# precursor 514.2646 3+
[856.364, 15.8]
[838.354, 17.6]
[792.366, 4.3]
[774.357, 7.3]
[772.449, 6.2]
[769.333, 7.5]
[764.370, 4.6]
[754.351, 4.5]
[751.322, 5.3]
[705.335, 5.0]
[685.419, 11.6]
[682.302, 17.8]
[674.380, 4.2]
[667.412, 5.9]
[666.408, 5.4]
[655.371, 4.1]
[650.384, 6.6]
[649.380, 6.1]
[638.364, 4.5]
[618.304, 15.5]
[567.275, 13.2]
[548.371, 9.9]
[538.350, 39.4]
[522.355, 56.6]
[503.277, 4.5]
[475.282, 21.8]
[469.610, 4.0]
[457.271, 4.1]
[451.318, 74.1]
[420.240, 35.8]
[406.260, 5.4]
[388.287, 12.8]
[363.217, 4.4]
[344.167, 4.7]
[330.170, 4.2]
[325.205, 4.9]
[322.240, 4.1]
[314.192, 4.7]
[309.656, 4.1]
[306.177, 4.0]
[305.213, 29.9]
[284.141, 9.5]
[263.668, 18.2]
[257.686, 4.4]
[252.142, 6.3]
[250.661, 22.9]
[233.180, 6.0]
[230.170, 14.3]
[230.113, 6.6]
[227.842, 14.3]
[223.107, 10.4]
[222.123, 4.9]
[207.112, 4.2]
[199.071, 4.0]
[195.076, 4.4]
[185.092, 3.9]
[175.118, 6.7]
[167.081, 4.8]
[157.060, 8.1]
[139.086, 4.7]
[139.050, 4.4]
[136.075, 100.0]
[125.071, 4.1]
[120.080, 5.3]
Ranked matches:
* [TMTpro]-DM[Oxidation]DSSYAK[TMTpro] (99%)
Modifications: a TMTpro tag on the N-terminus, oxidation on M2 and a TMTpro tag on K8 | Precursor error: -1.1 ppm | Share of listed intensity explained: 54% | Cleavages seen: 7 of 7 | Source protein: Ataxin-2 (ATXN2, Q99700) | Position in protein: 342-349 | Species: Homo sapiens | Precursor neutral mass: 1539.772 Da | Order not shown by the fragments: none
Annotated peaks: 136.075 is Y immonium, 451.318 is y1, 522.355 is y2, 420.240 is b1, 305.213 is tag ion, 682.302 is b3, 838.354 is b5-18, 856.364 is b5, 618.304 is b3-64, 567.275 is b2, 685.419 is y3, 769.333 is b4, 772.449 is y4, 751.322 is b4-18, 705.335 is b4-64, 503.277 is b2-64, 792.366 is b5-64

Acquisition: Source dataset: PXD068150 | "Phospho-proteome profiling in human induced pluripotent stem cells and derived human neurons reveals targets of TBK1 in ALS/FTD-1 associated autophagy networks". The biological material was derived from Homo sapiens. Conditions of this sample: method: TMTpro 18-plex, Orbitrap HCD MS2. The protease here was trypsin. Fragmented using HCD.